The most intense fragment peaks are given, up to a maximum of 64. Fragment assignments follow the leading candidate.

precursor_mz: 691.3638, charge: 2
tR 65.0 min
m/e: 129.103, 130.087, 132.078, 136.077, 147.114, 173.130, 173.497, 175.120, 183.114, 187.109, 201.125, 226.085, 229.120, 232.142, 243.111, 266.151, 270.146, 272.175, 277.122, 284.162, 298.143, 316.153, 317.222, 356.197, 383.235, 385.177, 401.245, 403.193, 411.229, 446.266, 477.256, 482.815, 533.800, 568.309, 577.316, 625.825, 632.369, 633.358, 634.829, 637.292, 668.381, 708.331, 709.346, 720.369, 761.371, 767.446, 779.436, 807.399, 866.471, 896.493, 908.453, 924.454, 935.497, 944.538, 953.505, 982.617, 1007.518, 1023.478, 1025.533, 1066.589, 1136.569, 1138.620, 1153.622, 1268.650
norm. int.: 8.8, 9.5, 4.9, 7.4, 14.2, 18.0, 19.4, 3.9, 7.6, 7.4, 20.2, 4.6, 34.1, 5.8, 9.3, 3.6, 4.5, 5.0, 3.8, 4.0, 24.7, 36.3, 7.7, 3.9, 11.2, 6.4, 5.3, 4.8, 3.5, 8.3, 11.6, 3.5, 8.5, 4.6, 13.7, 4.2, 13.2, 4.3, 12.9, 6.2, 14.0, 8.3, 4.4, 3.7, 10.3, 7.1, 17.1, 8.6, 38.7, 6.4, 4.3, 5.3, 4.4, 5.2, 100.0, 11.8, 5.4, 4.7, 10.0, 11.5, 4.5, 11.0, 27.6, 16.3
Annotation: 147.114 is y1 +K | 317.222 is y3 +AV | 446.266 is y4 +E | 632.369 is y5 +K(+58.01) | 779.436 is y6 +F | 866.471 is y7 +S | 953.505 is y8 +S | 477.256 is y8++ | 1066.589 is y9 +L | 533.800 is y9++ | 1153.622 is y10 +S | 577.316 is y10++ | 1268.650 is y11 +D | 634.829 is y11++ | 229.120 is b2 +ID | 316.153 is b3 +S | 1136.569 is b10 | 129.103 is y1-H2O | 130.087 is y1-NH3 | 935.497 is y8-H2O | 568.309 is y10-H2O++ | 625.825 is y11-H2O++ | 298.143 is b3-H2O | 411.229 is b4-H2O | 201.125 is a2
Proposed sequence: IDSLSSFK(+58.01)EAVK - likely, 75%
Neutral mass: 1380.713 Da

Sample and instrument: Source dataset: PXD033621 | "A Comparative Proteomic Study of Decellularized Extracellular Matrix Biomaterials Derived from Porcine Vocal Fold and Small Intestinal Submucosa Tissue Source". Species sampled: Sus scrofa. The study compares the proteomes of decellularized extracellular matrix (dECM) biomaterials from two porcine tissue sources. Native vocal fold tissue, vocal fold dECM, and a commercial small intestinal submucosa dECM were each analysed in six runs. Conditions of this sample: material: small intestinal submucosa; treatment: decellularized (commercial). Proteins were proteolysed with trypsin. Which instrument? Orbitrap Fusion.